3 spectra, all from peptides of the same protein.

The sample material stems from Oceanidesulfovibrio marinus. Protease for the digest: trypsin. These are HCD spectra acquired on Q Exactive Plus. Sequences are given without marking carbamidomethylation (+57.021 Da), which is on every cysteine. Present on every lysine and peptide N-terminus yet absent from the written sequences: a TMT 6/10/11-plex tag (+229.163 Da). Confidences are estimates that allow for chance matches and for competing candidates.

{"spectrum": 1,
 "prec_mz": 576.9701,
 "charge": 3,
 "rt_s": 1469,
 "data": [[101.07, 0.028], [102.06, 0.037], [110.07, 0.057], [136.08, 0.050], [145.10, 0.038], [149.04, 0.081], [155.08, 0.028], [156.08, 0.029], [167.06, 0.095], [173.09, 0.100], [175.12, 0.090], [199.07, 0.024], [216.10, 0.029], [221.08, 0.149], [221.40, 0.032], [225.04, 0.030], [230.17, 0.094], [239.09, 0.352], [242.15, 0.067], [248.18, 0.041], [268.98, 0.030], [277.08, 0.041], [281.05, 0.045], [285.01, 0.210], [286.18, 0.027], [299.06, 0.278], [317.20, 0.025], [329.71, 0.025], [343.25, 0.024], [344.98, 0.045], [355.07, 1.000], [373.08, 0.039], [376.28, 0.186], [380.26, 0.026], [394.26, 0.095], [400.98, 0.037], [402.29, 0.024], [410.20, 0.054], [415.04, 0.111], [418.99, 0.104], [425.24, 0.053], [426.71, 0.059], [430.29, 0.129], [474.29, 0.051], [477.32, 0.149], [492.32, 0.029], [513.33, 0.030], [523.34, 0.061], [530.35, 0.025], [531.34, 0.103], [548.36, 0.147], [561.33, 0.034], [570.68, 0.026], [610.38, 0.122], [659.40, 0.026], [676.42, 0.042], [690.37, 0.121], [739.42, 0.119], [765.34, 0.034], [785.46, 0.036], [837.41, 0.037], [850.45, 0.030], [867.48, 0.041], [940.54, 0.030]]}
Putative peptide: LMSEM[+15.9949]ESQATK
P(correct): 99%
Matched peaks: 376.28 is y1; 477.32 is y2; 548.36 is y3; 676.42 is y4; 343.25 is b1; 474.29 is b2; 561.33 is b3; 690.37 is b4; 837.41 is b5; 530.35 is y3-H2O; 531.34 is y3-NH3; 329.71 is y4-H2O^2; 101.07 is immonium Q; 102.06 is immonium E; 230.17 is tag ion

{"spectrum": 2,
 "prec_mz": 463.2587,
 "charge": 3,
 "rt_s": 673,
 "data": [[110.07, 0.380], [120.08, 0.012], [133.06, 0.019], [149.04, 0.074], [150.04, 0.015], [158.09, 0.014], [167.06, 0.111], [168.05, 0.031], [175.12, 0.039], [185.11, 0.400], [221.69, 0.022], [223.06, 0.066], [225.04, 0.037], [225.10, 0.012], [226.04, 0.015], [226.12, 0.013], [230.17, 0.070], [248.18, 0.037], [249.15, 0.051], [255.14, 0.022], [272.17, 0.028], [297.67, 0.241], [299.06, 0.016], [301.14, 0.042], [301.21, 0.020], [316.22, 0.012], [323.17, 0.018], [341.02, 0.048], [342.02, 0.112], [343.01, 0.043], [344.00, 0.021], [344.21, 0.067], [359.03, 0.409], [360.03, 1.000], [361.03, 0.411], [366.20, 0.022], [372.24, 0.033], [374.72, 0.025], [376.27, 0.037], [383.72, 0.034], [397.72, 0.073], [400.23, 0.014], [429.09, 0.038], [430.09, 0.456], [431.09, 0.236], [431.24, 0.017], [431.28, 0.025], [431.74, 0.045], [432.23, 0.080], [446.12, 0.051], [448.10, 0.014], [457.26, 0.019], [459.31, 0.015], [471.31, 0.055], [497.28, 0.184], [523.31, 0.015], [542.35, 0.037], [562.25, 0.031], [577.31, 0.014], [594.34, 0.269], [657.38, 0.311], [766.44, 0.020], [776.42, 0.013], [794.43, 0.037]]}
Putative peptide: AAVADHPPQPR
P(correct): 99%
Matched peaks: 175.12 is y1; 272.17 is y2; 400.23 is y3; 497.28 is y4; 249.15 is y4^2; 594.34 is y5; 297.67 is y5^2; 366.20 is y6^2; 301.21 is b1; 372.24 is b2; 471.31 is b3; 542.35 is b4; 657.38 is b5; 794.43 is b6; 397.72 is b6^2; 158.09 is y1-NH3; 255.14 is y2-NH3; 577.31 is y5-NH3; 776.42 is b6-H2O; 766.44 is a6; 457.26 is prec-H2O^3; 323.17 is PPQ internal; 110.07 is immonium H; 230.17 is tag ion

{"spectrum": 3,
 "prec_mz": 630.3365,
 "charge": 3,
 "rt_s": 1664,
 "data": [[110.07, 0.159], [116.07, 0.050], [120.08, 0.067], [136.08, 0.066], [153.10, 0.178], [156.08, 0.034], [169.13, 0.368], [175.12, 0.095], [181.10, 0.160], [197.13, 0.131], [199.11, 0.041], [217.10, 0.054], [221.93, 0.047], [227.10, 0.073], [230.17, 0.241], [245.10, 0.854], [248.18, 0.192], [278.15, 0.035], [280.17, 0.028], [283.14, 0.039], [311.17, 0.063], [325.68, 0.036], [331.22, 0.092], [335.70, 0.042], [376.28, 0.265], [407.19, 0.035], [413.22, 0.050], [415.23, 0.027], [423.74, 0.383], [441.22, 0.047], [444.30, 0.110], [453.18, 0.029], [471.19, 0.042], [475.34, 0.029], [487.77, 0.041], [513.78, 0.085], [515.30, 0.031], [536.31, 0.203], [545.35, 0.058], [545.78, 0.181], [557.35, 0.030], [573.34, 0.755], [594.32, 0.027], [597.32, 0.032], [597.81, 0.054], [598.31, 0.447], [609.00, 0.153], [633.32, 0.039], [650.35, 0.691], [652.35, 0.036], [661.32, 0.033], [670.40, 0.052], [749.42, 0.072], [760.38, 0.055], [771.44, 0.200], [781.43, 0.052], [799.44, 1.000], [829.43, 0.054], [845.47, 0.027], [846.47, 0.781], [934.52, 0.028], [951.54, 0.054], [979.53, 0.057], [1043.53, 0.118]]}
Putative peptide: TLEPEPM[+15.9949]PVNCK
P(correct): 99%
Matched peaks: 376.28 is y1; 536.31 is y2; 650.35 is y3; 325.68 is y3^2; 749.42 is y4; 846.47 is y5; 423.74 is y5^2; 545.78 is y7^2; 331.22 is b1; 444.30 is b2; 573.34 is b3; 670.40 is b4; 799.44 is b5; 1043.53 is b7; 633.32 is y3-NH3; 415.23 is y5-NH3^2; 513.78 is y7-CH4SO^2; 781.43 is b5-H2O; 979.53 is b7-CH4SO; 545.35 is a3; 771.44 is a5; 609.00 is prec-CH4SO^3; 169.13 is PV-CO internal; 197.13 is PV internal; 199.11 is EP-CO internal; 217.10 is PM[+15.9949]-CO internal; 227.10 is EP internal; 245.10 is PM[+15.9949] internal; 311.17 is PVN internal; 441.22 is PM[+15.9949]PV internal; 471.19 is PEPM[+15.9949] internal; 230.17 is tag ion

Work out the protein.
endopeptidase La (DQK91_03750, A0A6P1ZN64).

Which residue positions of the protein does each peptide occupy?
AAVADHPPQPR (32-42), LMSEMESQATK (158-168), TLEPEPMPVNCK (419-430).

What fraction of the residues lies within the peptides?
34 of its 814 residues (4%).